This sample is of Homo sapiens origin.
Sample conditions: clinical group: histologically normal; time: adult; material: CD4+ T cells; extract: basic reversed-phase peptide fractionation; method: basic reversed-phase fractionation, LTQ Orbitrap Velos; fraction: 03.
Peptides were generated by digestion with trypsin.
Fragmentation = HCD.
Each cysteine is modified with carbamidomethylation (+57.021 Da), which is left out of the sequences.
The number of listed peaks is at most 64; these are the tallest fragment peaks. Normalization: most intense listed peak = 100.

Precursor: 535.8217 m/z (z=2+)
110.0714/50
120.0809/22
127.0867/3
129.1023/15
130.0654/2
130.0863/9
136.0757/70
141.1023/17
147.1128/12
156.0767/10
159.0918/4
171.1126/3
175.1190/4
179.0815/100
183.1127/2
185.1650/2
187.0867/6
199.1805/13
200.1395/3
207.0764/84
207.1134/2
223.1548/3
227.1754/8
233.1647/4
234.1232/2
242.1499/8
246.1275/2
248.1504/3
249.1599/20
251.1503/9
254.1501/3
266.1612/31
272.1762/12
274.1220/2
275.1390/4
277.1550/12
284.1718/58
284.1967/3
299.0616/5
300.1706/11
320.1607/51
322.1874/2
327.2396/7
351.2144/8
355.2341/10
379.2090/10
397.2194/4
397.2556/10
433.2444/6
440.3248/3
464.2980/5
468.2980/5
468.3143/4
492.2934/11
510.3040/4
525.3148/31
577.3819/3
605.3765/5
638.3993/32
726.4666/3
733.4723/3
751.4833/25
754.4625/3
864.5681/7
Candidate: (carb)-YLLLGAIHK [confident, 99%]
Mods: carbamylation on the N-terminus
Formula: C51H83N13O12
Calculated mass: 1069.6284 Da
Precursor error: +0.4 ppm
Protein: Tetratricopeptide repeat protein 39C (TTC39C, Q8N584)
Observed mass: 1069.629 Da
Stretches of unproven order: none
Identified fragments: 147.11 is y1 | 284.17 is y2 | 397.26 is y3 | 468.30 is y4 | 525.31 is y5 | 638.40 is y6 | 751.48 is y7 | 864.57 is y8 | 207.08 is b1 | 320.16 is b2 | 433.24 is b3 | 129.10 is y1-H2O | 130.09 is y1-NH3 | 266.16 is y2-H2O | 179.08 is a1 | 171.11 is int(LG) | 199.18 is int(LL-CO) | 223.15 is int(IH-CO) | 227.18 is int(LL) | 242.15 is int(LGA) | 251.15 is int(IH) | 284.20 is int(LLG) | 322.19 is int(AIH) | 355.23 is int(LLGA) | 379.21 is int(GAIH) | 110.07 is imm(H) | 136.08 is imm(Y)